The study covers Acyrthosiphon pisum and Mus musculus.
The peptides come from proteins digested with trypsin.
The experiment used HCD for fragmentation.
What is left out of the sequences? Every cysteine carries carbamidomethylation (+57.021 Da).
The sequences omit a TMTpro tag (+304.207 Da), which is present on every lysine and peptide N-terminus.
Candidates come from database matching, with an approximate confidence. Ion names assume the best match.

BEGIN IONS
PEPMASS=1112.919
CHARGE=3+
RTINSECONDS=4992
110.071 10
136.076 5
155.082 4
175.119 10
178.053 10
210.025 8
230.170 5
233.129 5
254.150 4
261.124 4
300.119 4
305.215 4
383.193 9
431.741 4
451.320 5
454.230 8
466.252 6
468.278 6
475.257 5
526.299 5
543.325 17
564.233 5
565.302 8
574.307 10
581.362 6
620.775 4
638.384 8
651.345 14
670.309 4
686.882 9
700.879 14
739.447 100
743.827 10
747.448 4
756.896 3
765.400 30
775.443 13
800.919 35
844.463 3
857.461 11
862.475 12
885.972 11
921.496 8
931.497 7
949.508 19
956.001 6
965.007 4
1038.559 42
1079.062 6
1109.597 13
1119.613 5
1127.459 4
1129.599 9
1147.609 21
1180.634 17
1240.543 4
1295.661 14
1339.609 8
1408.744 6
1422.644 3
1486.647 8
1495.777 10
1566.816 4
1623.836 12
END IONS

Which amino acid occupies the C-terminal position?
R = arginine.

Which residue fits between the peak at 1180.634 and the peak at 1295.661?
The gap comes to 115.027. The residue that fits is aspartate (D), residue mass 115.027.

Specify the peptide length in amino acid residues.
Peptide length = 31 residues.

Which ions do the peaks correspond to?
y7 at 739.447 | y10 at 1038.559 | b13^2+ at 800.919 | b12^2+ at 765.400 | b8 at 1147.609 | b6 at 949.508 | y5 at 543.325 | y12 at 1180.634 | b10^2+ at 651.345 | b11^2+ at 700.879 | y13 at 1295.661 | y11 at 1109.597 | b4 at 775.443 | b5 at 862.475 | y17 at 1623.836 | b14^2+ at 857.461 | b15^2+ at 885.972 | y1 at 175.119 | y15 at 1495.777 | imm(H) at 110.071 | b8^2+ at 574.307 | b8-H2O at 1129.599 | int. SPTP at 383.193 | b8-H2O^2+ at 565.302 | b3 at 638.384 | b16^2+ at 921.496 | int. PGVEA at 454.230 | b6-H2O at 931.497 | b1 at 468.278 | b19^2+ at 1079.062 | b6-H2O^2+ at 466.252 | b2 at 581.362 | b17-H2O^2+ at 956.001 | y14 at 1408.744 | imm(Y) at 136.076 | y5-NH3 at 526.299 | b6^2+ at 475.257 | a8 at 1119.613 | a4 at 747.448 | int. PGV at 254.150 | y16 at 1566.816 | int. PG at 155.082 | tag ion at 305.215 | b5^2+ at 431.741 | b17^2+ at 965.007 | int. PSD at 300.119 | b5-H2O at 844.463

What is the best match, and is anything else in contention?
1. YLGHSSPTPGVEALGASLDAAPSDPVPASLR	99%

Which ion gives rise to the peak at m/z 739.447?
The ion y7 accounts for m/z 739.447: the last 7 residues (PVPASLR), charge 1+.

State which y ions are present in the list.
y1, y5, y7, y10, y11, y12, y13, y14, y15, y16 and y17.